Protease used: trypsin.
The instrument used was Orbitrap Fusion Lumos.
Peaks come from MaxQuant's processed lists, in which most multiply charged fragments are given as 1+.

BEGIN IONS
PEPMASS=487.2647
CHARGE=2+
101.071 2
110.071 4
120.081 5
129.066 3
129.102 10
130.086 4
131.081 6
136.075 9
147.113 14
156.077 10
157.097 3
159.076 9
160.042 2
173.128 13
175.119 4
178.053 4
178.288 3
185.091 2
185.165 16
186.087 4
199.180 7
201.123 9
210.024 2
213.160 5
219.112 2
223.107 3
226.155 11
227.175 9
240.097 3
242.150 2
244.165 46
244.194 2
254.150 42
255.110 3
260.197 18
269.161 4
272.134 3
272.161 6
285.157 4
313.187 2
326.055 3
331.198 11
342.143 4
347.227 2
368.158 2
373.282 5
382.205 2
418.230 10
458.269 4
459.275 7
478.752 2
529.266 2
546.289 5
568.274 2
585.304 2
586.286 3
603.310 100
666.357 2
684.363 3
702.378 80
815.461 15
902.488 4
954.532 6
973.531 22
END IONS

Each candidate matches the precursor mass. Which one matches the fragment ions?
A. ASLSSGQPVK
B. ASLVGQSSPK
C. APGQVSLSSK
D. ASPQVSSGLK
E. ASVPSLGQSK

Answer: B
Ion matches (b and y): 6 for A, 11 for B, 2 for C, 5 for D and 4 for E.

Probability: 90%
Ions assigned:
mz,ion
603.310,y6
702.378,y7
244.165,y2
254.150,b3-H2O
973.531,precursor
185.165,int. LV-CO
815.461,y8
147.113,y1
173.128,int. SL-CO
331.198,y3
226.155,y2-H2O
129.102,y1-H2O
418.230,y4
159.076,b2
201.123,int. SL
272.161,b3
131.081,a2
546.289,y5
213.160,int. LV
186.087,int. GQ
902.488,y9
130.086,y1-NH3
285.157,int. VGQ
586.286,y6-NH3
157.097,int. VG
684.363,y7-H2O
585.304,y6-H2O
478.752,precursor-NH3 2+
101.071,immonium Q
313.187,y3-H2O
529.266,y5-NH3
185.091,int. SP